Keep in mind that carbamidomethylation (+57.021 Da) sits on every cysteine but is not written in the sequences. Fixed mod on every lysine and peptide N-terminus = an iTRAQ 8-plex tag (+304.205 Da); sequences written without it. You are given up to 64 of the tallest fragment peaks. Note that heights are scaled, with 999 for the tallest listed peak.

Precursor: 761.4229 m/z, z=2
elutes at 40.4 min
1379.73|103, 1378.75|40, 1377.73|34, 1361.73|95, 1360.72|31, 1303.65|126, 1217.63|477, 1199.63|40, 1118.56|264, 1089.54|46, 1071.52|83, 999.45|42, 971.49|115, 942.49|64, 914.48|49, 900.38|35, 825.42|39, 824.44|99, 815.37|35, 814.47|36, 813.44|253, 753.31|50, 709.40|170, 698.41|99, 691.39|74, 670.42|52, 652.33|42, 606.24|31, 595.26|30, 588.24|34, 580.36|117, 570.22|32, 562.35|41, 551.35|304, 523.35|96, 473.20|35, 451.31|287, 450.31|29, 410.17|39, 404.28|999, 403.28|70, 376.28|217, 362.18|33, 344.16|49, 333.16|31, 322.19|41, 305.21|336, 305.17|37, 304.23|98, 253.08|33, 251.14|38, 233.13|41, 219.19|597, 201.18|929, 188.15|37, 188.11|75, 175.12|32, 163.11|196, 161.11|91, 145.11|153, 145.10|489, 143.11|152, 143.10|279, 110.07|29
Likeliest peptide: VFFDEEK
Probability correct: 75%
Neutral mass: 1520.831 Da
Annotated peaks:
1379.73|103 n/a, 1378.75|40 n/a, 1377.73|34 n/a, 1361.73|95 n/a, 1360.72|31 n/a, 1303.65|126 n/a, 1217.63|477 n/a, 1199.63|40 n/a, 1118.56|264 y6, 1089.54|46 n/a, 1071.52|83 b6, 999.45|42 n/a, 971.49|115 y5, 942.49|64 b5, 914.48|49 n/a, 900.38|35 n/a, 825.42|39 n/a, 824.44|99 y4, 815.37|35 n/a, 814.47|36 n/a, 813.44|253 b4, 753.31|50 n/a, 709.40|170 y3, 698.41|99 b3, 691.39|74 y3-H2O, 670.42|52 a3, 652.33|42 n/a, 606.24|31 n/a, 595.26|30 n/a, 588.24|34 n/a, 580.36|117 y2, 570.22|32 n/a, 562.35|41 y2-H2O, 551.35|304 b2, 523.35|96 a2, 473.20|35 n/a, 451.31|287 y1, 450.31|29 n/a, 410.17|39 internal FFD, 404.28|999 b1, 403.28|70 n/a, 376.28|217 a1, 362.18|33 n/a, 344.16|49 n/a, 333.16|31 n/a, 322.19|41 n/a, 305.21|336 tag ion, 305.17|37 n/a, 304.23|98 n/a, 253.08|33 n/a, 251.14|38 n/a, 233.13|41 n/a, 219.19|597 n/a, 201.18|929 n/a, 188.15|37 n/a, 188.11|75 n/a, 175.12|32 n/a, 163.11|196 n/a, 161.11|91 n/a, 145.11|153 n/a, 145.10|489 n/a, 143.11|152 n/a, 143.10|279 n/a, 110.07|29 n/a

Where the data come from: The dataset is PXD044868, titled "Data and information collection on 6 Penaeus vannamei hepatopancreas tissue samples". Organism of origin: Penaeus vannamei. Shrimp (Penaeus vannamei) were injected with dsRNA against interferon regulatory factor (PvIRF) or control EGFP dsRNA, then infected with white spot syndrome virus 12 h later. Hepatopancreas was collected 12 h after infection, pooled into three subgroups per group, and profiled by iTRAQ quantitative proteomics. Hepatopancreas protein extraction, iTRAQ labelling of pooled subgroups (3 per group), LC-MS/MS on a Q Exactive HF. Recorded for this sample: material: hepatopancreas; treatment: white spot syndrome virus infection; time: 12 h post infection. Protein cleavage by trypsin. Data were collected on Q Exactive HF.